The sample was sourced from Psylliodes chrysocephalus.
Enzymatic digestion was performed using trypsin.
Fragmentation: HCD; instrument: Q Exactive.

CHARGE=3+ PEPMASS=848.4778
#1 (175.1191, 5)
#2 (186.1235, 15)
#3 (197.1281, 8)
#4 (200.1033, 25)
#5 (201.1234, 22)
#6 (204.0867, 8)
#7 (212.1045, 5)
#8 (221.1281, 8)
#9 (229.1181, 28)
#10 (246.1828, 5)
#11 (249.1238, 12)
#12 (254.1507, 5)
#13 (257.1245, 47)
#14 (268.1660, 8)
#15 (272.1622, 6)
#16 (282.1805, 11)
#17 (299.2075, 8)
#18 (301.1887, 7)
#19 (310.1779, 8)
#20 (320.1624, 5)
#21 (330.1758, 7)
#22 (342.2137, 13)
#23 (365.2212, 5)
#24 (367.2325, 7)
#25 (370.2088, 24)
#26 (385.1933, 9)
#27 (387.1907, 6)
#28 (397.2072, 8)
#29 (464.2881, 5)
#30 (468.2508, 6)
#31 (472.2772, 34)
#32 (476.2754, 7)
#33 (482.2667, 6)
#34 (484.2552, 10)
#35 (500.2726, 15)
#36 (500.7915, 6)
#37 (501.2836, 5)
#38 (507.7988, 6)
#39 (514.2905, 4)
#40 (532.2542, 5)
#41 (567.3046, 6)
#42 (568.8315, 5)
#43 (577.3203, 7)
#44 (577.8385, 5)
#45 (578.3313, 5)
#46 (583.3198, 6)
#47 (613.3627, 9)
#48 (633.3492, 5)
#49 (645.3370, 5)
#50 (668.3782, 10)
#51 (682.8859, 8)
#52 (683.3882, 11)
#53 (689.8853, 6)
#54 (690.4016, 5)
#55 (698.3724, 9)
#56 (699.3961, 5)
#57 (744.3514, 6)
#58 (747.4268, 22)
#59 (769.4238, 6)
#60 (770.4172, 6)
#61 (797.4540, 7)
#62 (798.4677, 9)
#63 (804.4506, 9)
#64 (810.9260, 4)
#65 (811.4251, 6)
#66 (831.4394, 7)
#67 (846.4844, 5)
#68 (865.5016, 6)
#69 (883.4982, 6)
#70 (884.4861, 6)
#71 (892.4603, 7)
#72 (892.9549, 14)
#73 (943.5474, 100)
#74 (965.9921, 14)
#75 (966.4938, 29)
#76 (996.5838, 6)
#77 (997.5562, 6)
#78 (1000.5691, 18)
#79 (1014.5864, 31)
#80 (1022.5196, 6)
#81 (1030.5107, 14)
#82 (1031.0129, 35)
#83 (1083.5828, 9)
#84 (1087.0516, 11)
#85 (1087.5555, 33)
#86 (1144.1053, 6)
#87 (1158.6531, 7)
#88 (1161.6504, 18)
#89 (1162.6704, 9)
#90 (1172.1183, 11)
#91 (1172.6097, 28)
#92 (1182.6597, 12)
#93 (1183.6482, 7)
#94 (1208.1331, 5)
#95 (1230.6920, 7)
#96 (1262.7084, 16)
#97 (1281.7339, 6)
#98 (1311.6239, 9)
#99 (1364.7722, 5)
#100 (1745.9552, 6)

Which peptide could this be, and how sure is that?
VETGILK(+57.02)PGMVVTFAPVGLTTEVK
P(correct): 0.85
Could also be: nothing close

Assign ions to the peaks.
[(246.1828, "y2"), (476.2754, "y4"), (577.3203, "y5"), (690.4016, "y6"), (747.4268, "y7"), (846.4844, "y8"), (943.5474, "y9"), (472.2772, "y9^2+"), (1014.5864, "y10"), (507.7988, "y10^2+"), (1161.6504, "y11"), (1262.7084, "y12"), (1745.9552, "y17"), (229.1181, "b2"), (387.1907, "b4"), (500.2726, "b5"), (613.3627, "b6"), (798.4677, "b7"), (1083.5828, "b10"), (1182.6597, "b11"), (1281.7339, "b12"), (996.5838, "y10-H2O"), (997.5562, "y10-NH3"), (482.2667, "b5-H2O"), (583.3198, "b11-NH3^2+"), (1364.7722, "b13-H2O"), (682.8859, "b13-H2O^2+"), (683.3882, "b13-NH3^2+"), (201.1234, "a2"), (254.1507, "int PVG"), (268.1660, "int APV"), (272.1622, "int TGI"), (320.1624, "int TFA"), (367.2325, "int PVGL"), (385.1933, "int PGMV")]